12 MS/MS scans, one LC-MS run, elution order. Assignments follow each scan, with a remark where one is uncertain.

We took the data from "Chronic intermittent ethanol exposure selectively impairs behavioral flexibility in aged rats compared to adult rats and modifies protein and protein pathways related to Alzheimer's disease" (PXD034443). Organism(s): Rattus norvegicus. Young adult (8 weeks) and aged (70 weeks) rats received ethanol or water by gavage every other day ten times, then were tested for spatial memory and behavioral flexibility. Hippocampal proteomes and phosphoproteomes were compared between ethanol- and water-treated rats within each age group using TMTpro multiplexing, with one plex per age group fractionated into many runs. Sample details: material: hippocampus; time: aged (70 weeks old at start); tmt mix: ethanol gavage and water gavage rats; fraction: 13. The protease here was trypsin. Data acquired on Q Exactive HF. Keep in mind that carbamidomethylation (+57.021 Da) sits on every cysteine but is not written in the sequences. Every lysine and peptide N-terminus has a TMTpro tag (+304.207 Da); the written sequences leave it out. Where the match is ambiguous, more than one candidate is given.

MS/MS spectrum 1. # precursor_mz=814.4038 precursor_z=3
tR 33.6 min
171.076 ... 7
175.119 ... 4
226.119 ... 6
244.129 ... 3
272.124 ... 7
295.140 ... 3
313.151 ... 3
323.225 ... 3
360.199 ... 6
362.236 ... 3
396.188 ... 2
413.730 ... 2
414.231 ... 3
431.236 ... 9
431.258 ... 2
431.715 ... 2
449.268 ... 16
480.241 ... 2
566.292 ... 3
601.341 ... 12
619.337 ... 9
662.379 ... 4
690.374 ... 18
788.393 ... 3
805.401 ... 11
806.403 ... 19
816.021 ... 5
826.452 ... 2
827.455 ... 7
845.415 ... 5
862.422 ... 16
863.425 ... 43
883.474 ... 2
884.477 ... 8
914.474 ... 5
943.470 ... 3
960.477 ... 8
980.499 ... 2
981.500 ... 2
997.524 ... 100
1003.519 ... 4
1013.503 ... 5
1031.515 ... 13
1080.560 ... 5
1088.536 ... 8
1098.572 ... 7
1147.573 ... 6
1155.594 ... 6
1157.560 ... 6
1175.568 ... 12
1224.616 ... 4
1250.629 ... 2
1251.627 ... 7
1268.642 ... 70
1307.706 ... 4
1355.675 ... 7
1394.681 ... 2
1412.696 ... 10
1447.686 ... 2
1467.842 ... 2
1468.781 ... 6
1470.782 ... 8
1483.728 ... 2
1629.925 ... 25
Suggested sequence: GSP[+15.9949]GADGPAGSP[+15.9949]GTP[+15.9949]GPQGIAGQR - 70%
Peak identities: 175.119 [y1]; 226.119 [int GPA]; 272.124 [int P[+15.9949]GT]; 313.151 [int PAGS]; 360.199 [y3]; 362.236 [b1]; 396.188 [int P[+15.9949]GPQ]; 413.730 [y8^2+]; 431.236 [y4]; 431.258 [b2-18]; 449.268 [b2]; 566.292 [int P[+15.9949]GPQGI]; 601.341 [y6]; 619.337 [b4]; 662.379 [a5]; 690.374 [b5]; 805.401 [b6]; 826.452 [y8]; 862.422 [b7]; 883.474 [y9]

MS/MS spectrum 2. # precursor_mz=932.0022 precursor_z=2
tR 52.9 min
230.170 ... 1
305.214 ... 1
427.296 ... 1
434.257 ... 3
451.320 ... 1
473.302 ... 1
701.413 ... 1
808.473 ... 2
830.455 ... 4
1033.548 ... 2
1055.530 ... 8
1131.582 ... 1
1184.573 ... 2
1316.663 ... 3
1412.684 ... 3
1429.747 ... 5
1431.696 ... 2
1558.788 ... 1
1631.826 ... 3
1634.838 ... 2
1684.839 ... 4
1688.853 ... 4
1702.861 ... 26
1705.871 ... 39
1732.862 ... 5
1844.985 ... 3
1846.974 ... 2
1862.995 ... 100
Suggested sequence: EIGQSVDEVEK plus a sodium ion in place of a proton (+21.982 Da), site not determined - 40%
Peak identities: 305.214 [tag ion]; 434.257 [b1]; 451.320 [y1]; 808.473 [y4]; 1055.530 [b7]; 1131.582 [y7]; 1184.573 [b8]; 1316.663 [y9]; 1412.684 [b10]; 1429.747 [y10]; 1862.995 [prec]

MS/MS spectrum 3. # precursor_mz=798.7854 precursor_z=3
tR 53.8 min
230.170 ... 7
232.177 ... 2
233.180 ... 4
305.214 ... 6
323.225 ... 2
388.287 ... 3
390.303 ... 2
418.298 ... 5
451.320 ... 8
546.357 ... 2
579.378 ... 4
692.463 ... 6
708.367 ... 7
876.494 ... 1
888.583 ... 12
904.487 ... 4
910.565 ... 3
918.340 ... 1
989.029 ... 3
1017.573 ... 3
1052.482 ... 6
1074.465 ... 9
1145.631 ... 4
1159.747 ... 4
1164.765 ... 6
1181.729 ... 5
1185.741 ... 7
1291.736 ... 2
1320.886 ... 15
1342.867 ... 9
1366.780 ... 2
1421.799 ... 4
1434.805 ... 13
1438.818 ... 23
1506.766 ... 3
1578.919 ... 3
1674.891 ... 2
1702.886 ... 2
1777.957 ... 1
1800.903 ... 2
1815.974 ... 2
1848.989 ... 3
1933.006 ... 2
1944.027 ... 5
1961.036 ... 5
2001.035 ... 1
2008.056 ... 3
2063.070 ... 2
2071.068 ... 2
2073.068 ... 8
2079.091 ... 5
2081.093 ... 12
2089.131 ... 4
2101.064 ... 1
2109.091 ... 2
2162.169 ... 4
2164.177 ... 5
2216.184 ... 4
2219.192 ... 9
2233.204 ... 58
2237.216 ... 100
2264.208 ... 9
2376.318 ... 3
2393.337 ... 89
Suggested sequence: LQACCDKPVLQK with a sodium ion in place of a proton (+21.982 Da) (unlocalised) - 90%
Peak identities: 305.214 [tag ion]; 390.303 [a1]; 418.298 [b1]; 451.320 [y1]; 546.357 [b2]; 579.378 [y2]; 692.463 [y3]; 888.583 [y5]; 989.029 [y11^2+]; 1074.465 [b6]; 1320.886 [y6]; 1506.766 [b7]; 1674.891 [a9]; 1702.886 [b9]; 1777.957 [y9]; 1815.974 [b10]; 1848.989 [y10]; 1944.027 [b11]

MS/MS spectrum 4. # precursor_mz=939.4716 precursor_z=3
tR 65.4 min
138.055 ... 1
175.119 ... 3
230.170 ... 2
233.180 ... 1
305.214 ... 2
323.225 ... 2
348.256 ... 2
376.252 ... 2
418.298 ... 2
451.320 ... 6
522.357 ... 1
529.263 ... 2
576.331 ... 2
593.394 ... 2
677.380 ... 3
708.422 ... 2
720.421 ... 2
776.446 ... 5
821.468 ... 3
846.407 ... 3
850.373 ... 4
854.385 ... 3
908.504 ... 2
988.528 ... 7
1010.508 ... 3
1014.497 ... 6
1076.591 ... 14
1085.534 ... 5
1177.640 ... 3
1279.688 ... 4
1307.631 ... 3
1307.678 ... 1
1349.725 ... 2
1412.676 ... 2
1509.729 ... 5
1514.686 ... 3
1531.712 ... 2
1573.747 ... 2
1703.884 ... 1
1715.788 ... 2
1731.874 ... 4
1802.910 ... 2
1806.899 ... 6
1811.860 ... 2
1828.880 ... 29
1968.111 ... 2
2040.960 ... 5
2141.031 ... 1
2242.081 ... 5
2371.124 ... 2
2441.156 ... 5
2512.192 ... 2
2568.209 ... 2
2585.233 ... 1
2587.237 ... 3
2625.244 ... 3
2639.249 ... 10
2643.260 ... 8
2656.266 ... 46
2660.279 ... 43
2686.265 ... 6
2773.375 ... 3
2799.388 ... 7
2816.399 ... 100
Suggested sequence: AAETVPDLPSPPTEAPAPASNTSNR plus a sodium ion in place of a proton (+21.982 Da), site not determined - 40%
Peak identities: 175.119 [y1]; 305.214 [tag ion]; 348.256 [a1]; 376.252 [b1]; 576.331 [b3]; 677.380 [b4]; 776.446 [b5]; 846.407 [y8]; 1010.508 [b7]; 1014.497 [y10]; 1085.534 [y11]; 1279.688 [a10]; 1307.678 [b10]; 1412.676 [y14]; 1509.729 [y15]; 1703.884 [a14]; 1731.874 [b14]; 1802.910 [b15]; 1806.899 [y18]; 2040.960 [y20]; 2441.156 [y24]; 2625.244 [b24-17]; 2816.399 [prec]

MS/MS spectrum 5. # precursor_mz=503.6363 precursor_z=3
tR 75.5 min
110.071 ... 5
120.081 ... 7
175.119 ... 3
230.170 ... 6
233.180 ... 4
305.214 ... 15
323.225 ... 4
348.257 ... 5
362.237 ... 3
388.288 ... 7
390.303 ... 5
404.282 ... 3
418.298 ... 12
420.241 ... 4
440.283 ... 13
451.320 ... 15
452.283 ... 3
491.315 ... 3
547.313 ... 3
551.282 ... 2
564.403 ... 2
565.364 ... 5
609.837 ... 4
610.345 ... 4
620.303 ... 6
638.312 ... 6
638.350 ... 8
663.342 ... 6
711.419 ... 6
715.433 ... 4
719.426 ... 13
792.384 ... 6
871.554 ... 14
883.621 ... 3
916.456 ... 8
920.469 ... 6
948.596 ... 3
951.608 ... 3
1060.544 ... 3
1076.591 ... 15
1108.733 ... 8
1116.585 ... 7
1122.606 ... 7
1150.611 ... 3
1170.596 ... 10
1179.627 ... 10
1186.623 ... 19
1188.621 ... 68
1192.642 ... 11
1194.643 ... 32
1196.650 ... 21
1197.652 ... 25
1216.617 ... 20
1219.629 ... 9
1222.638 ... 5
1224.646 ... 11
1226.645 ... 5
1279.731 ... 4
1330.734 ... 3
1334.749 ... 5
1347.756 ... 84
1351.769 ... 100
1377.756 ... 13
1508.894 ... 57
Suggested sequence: no confident match

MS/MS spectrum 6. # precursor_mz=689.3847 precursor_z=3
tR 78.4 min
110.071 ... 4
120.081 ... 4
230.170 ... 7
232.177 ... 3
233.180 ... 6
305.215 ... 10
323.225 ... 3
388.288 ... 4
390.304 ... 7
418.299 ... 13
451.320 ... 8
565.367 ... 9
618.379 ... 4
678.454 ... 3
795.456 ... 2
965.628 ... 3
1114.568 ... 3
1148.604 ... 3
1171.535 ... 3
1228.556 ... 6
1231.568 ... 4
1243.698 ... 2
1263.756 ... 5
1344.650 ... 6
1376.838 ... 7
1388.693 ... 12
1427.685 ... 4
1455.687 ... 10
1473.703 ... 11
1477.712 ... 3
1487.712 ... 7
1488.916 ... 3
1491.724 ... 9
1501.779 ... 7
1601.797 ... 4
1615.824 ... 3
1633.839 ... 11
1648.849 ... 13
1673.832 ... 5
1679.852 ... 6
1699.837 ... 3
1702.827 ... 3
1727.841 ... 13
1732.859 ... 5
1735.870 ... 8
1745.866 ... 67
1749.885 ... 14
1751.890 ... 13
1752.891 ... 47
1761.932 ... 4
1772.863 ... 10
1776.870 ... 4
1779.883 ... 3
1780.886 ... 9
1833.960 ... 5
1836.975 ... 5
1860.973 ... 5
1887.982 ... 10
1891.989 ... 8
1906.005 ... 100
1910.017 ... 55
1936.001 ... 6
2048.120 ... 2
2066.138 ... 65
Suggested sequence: LFIGGLNTETNEK plus a sodium ion in place of a proton (+21.982 Da), site not determined - 25%
Peak identities: 120.081 [F immonium]; 305.215 [tag ion]; 390.304 [a1]; 418.299 [b1]; 451.320 [y1]; 565.367 [b2]; 678.454 [b3]; 795.456 [y4]; 1388.693 [y10]; 1501.779 [y11]; 1615.824 [b12]; 1648.849 [y12]; 2066.138 [prec]

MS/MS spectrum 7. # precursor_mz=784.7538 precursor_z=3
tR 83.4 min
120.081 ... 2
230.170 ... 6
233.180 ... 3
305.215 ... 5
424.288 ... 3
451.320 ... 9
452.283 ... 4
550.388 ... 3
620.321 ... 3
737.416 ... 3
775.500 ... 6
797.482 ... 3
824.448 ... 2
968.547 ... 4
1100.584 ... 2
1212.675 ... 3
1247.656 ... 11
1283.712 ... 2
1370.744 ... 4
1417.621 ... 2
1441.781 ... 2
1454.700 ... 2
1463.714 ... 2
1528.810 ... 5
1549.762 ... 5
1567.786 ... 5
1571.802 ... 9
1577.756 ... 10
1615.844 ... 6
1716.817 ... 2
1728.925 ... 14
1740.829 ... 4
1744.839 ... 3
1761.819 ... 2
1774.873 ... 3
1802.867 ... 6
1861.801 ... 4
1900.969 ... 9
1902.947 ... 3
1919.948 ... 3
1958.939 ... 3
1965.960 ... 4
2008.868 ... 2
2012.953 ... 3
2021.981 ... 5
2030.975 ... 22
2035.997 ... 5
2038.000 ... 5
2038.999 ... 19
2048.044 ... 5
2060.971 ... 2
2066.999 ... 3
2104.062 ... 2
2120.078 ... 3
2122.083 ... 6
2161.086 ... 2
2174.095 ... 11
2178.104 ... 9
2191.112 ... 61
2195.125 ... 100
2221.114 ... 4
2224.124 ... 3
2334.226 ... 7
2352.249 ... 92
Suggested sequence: unassigned

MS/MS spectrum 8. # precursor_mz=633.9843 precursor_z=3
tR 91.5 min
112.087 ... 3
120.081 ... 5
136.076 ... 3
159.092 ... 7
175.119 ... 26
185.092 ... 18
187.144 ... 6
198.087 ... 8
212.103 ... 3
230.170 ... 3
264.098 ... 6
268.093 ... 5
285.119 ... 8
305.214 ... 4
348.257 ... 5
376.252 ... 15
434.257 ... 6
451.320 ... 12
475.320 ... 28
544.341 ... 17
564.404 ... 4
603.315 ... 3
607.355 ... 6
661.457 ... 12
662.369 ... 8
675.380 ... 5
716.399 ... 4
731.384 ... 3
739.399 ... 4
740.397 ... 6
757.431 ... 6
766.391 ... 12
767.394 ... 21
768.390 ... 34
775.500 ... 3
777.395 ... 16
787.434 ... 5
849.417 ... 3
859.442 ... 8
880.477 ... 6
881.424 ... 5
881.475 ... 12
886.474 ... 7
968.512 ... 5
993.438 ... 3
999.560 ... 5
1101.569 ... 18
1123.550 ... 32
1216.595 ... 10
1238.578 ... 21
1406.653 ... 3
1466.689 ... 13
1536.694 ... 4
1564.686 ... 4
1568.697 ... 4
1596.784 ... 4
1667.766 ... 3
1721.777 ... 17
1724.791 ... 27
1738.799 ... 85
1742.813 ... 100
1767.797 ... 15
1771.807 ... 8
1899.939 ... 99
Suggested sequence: ELDDLEQWIQER plus a sodium ion in place of a proton (+21.982 Da), site not determined - 90%
Peak identities: 112.087 [R-17 immonium]; 159.092 [W immonium]; 175.119 [y1]; 305.214 [tag ion]; 434.257 [b1]; 662.369 [b3]; 731.384 [y5]; 777.395 [b4]; 859.442 [y6]; 993.438 [y7-17]; 1123.550 [y8]; 1238.578 [y9]; 1466.689 [y11]; 1596.784 [b10]; 1899.939 [prec]

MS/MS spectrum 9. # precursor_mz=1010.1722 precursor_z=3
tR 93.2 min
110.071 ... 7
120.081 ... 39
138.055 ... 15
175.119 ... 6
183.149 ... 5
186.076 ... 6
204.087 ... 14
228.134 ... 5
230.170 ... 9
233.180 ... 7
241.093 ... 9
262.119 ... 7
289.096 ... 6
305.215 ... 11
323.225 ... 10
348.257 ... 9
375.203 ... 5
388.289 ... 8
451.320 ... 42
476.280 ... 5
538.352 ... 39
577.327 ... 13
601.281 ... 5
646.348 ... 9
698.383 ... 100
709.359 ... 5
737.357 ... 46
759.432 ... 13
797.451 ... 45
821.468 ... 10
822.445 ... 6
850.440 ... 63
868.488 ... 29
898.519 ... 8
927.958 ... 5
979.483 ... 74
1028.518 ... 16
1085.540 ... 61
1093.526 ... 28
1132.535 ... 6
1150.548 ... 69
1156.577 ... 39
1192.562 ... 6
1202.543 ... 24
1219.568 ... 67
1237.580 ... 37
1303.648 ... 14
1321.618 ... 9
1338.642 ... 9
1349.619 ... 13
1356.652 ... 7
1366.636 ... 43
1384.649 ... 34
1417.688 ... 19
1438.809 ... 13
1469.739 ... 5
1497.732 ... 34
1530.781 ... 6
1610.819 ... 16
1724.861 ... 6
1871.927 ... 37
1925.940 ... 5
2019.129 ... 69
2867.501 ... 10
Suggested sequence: GNTCLENGSFLLNFAGCAVCSK via the M+1 peak - 99%
Mods: only the fixed ones | Chemical formula: C117[13C]14H209N31[15N]4O40S3 | Bonds covered: 20 of 21 | Order not fixed by the main ion series: G1-N2
Peak identities: 120.081 [F immonium]; 228.134 [int LN]; 262.119 [int NF]; 289.096 [int AGC]; 305.215 [tag ion]; 375.203 [int LNF]; 451.320 [y1]; 476.280 [b2]; 538.352 [y2]; 577.327 [b3]; 698.383 [y3]; 709.359 [a4]; 737.357 [b4]; 797.451 [y4]; 822.445 [a5]; 850.440 [b5]; 868.488 [y5]; 979.483 [b6]; 1028.518 [y6]; 1085.540 [y7]; 1093.526 [b7]; 1132.535 [b8-18]; 1150.548 [b8]; 1156.577 [y8]; 1219.568 [b9-18]; 1237.580 [b9]; 1303.648 [y9]; 1356.652 [a10]; 1366.636 [b10-18]; 1384.649 [b10]; 1417.688 [y10]; 1469.739 [a11]; 1497.732 [b11]; 1530.781 [y11]; 1610.819 [b12]; 1724.861 [b13]; 1871.927 [b14]; 1925.940 [b15-17]

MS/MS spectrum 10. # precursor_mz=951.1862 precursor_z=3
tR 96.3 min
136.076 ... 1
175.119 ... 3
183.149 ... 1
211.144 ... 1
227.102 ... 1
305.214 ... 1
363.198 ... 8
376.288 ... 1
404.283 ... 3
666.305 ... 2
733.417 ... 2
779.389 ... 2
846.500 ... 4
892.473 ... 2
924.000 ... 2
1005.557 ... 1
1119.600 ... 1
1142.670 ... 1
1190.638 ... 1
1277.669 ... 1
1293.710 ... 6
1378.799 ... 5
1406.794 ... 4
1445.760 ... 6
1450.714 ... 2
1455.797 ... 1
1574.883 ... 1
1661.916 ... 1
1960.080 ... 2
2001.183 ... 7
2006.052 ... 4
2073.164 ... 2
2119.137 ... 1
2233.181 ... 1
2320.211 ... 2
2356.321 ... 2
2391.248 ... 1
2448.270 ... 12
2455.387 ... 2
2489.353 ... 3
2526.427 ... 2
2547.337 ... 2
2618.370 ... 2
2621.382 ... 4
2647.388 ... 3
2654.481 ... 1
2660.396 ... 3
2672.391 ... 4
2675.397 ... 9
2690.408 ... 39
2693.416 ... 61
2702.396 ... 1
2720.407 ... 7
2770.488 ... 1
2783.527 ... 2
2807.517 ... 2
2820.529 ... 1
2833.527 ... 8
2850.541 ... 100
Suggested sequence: no confident match

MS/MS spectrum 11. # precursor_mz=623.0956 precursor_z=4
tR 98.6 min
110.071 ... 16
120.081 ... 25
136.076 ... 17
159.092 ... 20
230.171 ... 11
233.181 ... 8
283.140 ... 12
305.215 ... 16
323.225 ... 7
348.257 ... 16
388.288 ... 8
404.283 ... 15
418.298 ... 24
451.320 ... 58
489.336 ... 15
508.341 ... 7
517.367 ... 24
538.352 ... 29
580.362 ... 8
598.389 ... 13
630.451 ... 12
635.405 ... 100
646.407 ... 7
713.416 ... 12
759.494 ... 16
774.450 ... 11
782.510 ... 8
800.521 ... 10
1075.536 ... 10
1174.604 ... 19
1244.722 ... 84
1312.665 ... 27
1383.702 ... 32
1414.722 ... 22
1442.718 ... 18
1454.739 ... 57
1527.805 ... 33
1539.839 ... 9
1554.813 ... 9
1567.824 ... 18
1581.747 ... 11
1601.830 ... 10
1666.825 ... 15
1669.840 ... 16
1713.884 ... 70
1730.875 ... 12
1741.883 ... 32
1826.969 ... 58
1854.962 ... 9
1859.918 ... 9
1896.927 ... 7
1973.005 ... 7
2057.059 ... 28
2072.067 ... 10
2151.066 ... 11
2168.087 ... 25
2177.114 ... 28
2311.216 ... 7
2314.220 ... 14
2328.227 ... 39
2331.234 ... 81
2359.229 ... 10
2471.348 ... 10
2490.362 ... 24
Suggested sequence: LVIEEQSGPFIWIPSK with a calcium ion in place of two protons (+37.947 Da) (unlocalised) - 90%
Peak identities: 120.081 [F immonium]; 159.092 [W immonium]; 305.215 [tag ion]; 418.298 [b1]; 451.320 [y1]; 517.367 [b2]; 538.352 [y2]; 630.451 [b3]; 635.405 [y3]; 759.494 [b4]; 1414.722 [a10]; 1442.718 [b10]; 1713.884 [a12]; 1730.875 [y12]; 1741.883 [b12]; 1826.969 [a13]; 1854.962 [b13]; 1859.918 [y13]; 1973.005 [y14]; 2072.067 [y15]

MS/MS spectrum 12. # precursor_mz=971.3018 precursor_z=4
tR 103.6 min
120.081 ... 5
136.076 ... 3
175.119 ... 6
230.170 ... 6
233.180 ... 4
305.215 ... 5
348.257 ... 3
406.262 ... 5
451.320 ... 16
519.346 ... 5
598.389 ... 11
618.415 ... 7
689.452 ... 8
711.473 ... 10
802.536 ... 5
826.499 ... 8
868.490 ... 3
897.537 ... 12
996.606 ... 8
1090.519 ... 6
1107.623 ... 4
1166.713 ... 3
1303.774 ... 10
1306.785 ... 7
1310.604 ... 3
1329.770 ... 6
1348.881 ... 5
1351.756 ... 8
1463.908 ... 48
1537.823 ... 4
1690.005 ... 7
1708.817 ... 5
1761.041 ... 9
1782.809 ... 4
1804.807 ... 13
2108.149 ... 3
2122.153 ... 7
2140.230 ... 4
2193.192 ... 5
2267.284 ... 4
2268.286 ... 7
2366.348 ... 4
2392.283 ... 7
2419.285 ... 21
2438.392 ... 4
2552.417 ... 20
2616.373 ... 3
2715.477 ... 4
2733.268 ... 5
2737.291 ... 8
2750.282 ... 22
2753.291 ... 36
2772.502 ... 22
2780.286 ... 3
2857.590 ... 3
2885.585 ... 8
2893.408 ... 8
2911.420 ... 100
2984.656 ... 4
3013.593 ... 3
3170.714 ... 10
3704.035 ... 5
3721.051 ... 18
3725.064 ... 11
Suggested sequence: no reliable match